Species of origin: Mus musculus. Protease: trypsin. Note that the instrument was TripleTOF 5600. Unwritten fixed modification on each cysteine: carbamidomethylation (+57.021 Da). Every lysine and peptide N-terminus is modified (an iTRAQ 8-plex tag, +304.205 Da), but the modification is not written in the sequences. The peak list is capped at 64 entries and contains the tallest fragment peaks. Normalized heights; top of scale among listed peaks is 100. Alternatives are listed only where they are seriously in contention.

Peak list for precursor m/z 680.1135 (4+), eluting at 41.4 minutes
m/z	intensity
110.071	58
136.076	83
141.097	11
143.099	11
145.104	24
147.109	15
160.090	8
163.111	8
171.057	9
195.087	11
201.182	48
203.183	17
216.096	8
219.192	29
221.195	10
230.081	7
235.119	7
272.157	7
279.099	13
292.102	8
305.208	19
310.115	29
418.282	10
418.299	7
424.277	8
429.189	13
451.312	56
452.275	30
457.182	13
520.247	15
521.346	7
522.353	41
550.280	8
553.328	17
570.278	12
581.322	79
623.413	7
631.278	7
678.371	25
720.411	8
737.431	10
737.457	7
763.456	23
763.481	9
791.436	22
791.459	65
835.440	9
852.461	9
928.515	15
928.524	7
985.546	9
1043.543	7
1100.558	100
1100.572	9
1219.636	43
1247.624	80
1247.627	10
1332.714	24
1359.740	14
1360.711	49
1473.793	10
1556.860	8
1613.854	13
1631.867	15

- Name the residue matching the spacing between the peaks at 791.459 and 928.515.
  The gap is 137.056, which matches histidine (H), residue mass 137.059.

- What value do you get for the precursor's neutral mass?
  2716.425 Da, obtained as 4 × (m/z − 1.00728).

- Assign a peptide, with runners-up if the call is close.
  FEPIHGDFLLTGAYDNTAK
Probability: 0.99

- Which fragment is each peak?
  110.07 is H immonium | 136.08 is Y immonium | 195.09 is HG internal | 216.10 is NT internal | 272.16 is LTG internal | 310.12 is HGD internal | 451.31 is y1 | 452.28 is b1 | 457.18 is HGDF internal | 520.25 is PIHGD internal | 522.35 is y2 | 553.33 is a2 | 581.32 is b2 | 623.41 is y3 | 678.37 is b3 | 720.41 is y4-NH3 | 737.46 is y4 | 763.46 is a4 | 791.46 is b4 | 835.44 is y5-NH3 | 852.46 is y5 | 928.52 is b5 | 985.55 is b6 | 1100.57 is b7 | 1219.64 is a8 | 1247.63 is b8 | 1332.71 is a9 | 1360.71 is b9 | 1473.79 is b10 | 1556.86 is b11-H2O | 1613.85 is b12-H2O | 1631.87 is b12